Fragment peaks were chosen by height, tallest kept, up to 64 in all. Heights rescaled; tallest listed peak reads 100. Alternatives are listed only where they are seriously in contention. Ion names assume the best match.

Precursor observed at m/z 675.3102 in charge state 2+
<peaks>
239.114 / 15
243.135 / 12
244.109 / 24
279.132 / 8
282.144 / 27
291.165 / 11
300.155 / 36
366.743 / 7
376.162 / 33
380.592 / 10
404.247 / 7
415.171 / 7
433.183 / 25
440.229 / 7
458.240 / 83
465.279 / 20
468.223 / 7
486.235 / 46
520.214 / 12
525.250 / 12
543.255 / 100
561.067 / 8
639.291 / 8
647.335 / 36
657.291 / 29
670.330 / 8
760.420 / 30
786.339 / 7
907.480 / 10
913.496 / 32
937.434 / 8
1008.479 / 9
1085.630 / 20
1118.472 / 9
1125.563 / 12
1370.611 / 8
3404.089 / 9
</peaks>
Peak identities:
mz,ion
243.14,b2
415.17,int. WNN
525.25,b4-H2O
543.26,b4
639.29,b5-H2O
657.29,b5
786.34,b6
Proposed sequence: ELWNNEYPER, fairly confident, 90%
Formula: C60H84N16O20
Theoretical neutral mass: 1348.6048 Da
Share of listed intensity explained: 23%
Bond coverage: 4 of 9
Protein match: N-acetyltransferase domain-containing protein (BKM63_06040, A0A1J7CLI2)
Measured neutral mass: 1348.606 Da

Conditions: This one is from Flavobacterium johnsoniae. Conditions of this sample: strain: CJ1827 (streptomycin-resistant derivative of ATCC 17061); material: cell lysate; medium: Casitone Yeast Extract (CYE); extract: anti-GFP co-immunoprecipitation after DSSO cross-linking. The protease used was trypsin. For these measurements the instrument was Q Exactive Plus. Where isotope peaks gave a fragment's charge, it was converted to its singly charged m/z.